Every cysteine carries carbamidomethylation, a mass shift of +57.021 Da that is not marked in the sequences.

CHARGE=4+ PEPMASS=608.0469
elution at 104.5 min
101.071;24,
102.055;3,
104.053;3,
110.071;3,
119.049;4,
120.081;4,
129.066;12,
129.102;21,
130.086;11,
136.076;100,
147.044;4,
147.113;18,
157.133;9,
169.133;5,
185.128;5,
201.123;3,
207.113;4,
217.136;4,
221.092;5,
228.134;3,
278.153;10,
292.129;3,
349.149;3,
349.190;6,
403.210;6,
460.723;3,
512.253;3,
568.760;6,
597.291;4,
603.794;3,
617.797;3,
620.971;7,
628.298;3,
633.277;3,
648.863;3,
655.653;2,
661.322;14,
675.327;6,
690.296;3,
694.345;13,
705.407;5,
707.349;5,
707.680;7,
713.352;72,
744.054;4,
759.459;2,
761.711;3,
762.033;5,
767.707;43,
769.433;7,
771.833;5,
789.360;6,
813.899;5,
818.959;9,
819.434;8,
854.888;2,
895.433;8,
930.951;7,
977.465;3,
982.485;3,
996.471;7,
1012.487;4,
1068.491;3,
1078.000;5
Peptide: GAYGVVRLAYNESEDRHYAMK - almost certain, 99%
Elemental formula: C106H161N31O33S; Calculated monoisotopic mass: 2428.1594 Da; Error: -0.4 ppm; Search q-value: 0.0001; Taxon: Homo sapiens
What each peak is: [(147.113, "y(1)"), (278.153, "y(2)"), (349.190, "y(3)"), (512.253, "y(4)"), (403.210, "y(6)²⁺"), (460.723, "y(7)²⁺"), (568.760, "y(9)²⁺"), (633.277, "y(10)²⁺"), (771.833, "y(12)²⁺"), (628.298, "y(15)³⁺"), (661.322, "y(16)³⁺"), (713.352, "y(18)³⁺"), (767.707, "y(19)³⁺"), (129.066, "b(2)"), (292.129, "b(3)"), (349.149, "b(4)"), (129.102, "y(1)-H2O"), (130.086, "y(1)-NH3"), (854.888, "y(14)-H2O²⁺"), (101.071, "a(2)"), (603.794, "parent-NH3⁴⁺"), (157.133, "LA-CO internal"), (185.128, "LA internal"), (221.092, "YG internal"), (102.055, "immonium E"), (104.053, "immonium M"), (110.071, "immonium H"), (136.076, "immonium Y")]

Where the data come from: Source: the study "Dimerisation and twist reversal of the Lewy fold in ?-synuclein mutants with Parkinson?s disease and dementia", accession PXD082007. The sample was prepared from Homo sapiens. Experimental condition: material: brain; extract: sarkosyl-insoluble fraction; method: label-free LC-MS/MS, Q Exactive Plus. Proteins were subjected to digestion with trypsin. Ion dissociation was performed by HCD.